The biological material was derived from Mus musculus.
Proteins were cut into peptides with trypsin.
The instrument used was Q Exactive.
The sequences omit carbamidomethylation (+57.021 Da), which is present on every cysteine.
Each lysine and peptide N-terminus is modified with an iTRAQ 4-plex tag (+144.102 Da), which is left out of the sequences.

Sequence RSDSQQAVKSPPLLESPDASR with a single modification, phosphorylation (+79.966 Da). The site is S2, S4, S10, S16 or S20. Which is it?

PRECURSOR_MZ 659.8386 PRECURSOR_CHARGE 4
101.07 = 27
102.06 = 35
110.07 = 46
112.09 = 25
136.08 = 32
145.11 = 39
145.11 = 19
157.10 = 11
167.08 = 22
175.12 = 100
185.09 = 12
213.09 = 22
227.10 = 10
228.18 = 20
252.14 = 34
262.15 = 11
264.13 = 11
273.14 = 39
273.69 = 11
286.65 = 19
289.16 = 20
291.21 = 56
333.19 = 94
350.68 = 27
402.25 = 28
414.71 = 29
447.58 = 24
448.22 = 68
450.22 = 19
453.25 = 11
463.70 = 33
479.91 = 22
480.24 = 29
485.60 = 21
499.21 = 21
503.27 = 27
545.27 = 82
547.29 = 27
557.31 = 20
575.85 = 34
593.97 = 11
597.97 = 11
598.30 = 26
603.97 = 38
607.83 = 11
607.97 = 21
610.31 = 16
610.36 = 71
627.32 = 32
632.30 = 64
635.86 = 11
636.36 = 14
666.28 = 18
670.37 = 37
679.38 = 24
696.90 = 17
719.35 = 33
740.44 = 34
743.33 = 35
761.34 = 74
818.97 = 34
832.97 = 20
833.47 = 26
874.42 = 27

Modification site S4, peptide RSDS(ph)QQAVKSPPLLESPDASR. The signal assigned to b3++ at 252.14 and b3 at 503.27 is compatible with S4 and not with S2. On the basis of b6++ at 463.70 and b7++ at 499.21, the site that fits is S4, not S10. A fit to b6++ at 463.70, y6 at 632.30 and y7 at 761.34 is obtained with S4 and not with S16.

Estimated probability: 99%
Peak annotations:
101.07: Q immonium
102.06: E immonium
112.09: R-NH3 immonium
145.11: tag ion
157.10: internal-SP-CO
167.08: internal-SP-H2O
175.12: y1
185.09: internal-SP
213.09: internal-PD
252.14: b3++
262.15: y2
264.13: y5-H2O++
273.14: y5++
286.65: b4-H3PO4++
333.19: y3
350.68: b5-H3PO4++
414.71: b6-H3PO4++
448.22: y4
450.22: b7-H3PO4++
463.70: b6++
499.21: b7++
503.27: b3
545.27: y5
632.30: y6
635.86: b9-H3PO4++
636.36: b9-H3PO4++ isotope
679.38: b10-H3PO4++
719.35: b10-H2O++
743.33: y7-H2O
761.34: y7
832.97: b13-H3PO4++
833.47: b13-H3PO4++ isotope
874.42: y8